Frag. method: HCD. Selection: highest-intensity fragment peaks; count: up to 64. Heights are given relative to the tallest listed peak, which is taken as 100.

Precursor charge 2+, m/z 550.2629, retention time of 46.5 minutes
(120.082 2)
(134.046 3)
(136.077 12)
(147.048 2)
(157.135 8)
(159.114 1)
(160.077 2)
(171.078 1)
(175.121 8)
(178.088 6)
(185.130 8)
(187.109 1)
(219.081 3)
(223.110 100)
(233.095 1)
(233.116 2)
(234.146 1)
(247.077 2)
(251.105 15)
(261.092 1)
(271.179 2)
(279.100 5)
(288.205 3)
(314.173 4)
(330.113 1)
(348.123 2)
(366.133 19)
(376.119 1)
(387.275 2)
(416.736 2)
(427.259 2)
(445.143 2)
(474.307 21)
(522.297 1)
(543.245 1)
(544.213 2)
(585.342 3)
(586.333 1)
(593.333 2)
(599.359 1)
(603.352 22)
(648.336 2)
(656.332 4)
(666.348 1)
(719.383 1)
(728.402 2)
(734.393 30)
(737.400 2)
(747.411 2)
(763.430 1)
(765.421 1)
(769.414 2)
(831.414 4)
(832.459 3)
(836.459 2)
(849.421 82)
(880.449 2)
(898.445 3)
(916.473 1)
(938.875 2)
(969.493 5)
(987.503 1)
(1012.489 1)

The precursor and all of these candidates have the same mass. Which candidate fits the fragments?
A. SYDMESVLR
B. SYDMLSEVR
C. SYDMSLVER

A, that is, SYDMESVLR. Matched b and y ion counts: 10 for A, 7 for B and 7 for C.

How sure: 0.99
Annotation:
* 136.077 = Y immonium
* 159.114 = int(SV-CO)
* 175.121 = y1
* 187.109 = int(SV)
* 219.081 = int(DM-CO)
* 223.110 = a2
* 233.095 = b2-H2O
* 247.077 = int(DM)
* 251.105 = b2
* 261.092 = int(ME)
* 271.179 = y2-NH3
* 279.100 = int(YD)
* 288.205 = y2
* 348.123 = b3-H2O
* 366.133 = b3
* 376.119 = int(DME)
* 387.275 = y3
* 474.307 = y4
* 585.342 = y5-H2O
* 603.352 = y5
* 734.393 = y6
* 831.414 = y7-H2O
* 849.421 = y7
* 1012.489 = y8